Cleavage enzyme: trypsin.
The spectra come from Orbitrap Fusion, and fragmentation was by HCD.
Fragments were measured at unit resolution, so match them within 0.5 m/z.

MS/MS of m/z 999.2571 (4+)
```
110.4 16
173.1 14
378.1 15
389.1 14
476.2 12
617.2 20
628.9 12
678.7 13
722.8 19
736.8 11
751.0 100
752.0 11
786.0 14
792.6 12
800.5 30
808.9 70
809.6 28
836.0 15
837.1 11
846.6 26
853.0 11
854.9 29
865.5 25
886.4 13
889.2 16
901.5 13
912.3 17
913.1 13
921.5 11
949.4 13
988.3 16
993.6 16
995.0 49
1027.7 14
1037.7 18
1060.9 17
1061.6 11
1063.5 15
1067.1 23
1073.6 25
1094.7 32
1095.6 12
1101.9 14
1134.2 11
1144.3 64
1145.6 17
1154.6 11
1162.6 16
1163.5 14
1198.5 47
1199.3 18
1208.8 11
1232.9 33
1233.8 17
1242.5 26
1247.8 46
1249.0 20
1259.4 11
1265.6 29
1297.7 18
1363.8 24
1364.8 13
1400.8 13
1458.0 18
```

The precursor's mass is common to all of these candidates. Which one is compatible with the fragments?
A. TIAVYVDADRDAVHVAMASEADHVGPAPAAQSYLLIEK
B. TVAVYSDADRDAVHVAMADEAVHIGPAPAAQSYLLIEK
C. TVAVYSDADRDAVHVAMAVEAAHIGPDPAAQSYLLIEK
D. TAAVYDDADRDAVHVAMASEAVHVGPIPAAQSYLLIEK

Which one? B, TVAVYSDADRDAVHVAMADEAVHIGPAPAAQSYLLIEK. Match counts for b and y ions: 11 for A, 29 for B, 23 for C and 21 for D.

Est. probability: 99%
Fragment annotation: 110.4 imm. H, 173.1 a2, 617.2 y11²⁺, 751.0 b14²⁺, 800.5 b15²⁺, 808.9 b23³⁺, 836.0 b16²⁺, 865.5 y7, 901.5 b17²⁺, 993.6 y8, 1061.6 y20²⁺ or b10-NH3, 1063.5 y30³⁺, 1094.7 b21²⁺, 1144.3 b22²⁺, 1162.6 y22²⁺, 1198.5 y23²⁺, 1208.8 y34³⁺, 1232.9 y11, 1233.8 y11 iso1, 1247.8 y24²⁺, 1265.6 y36³⁺, 1297.7 b25²⁺, 1363.8 b13, 1364.8 b13 iso1, 1400.8 y13, 1458.0 y14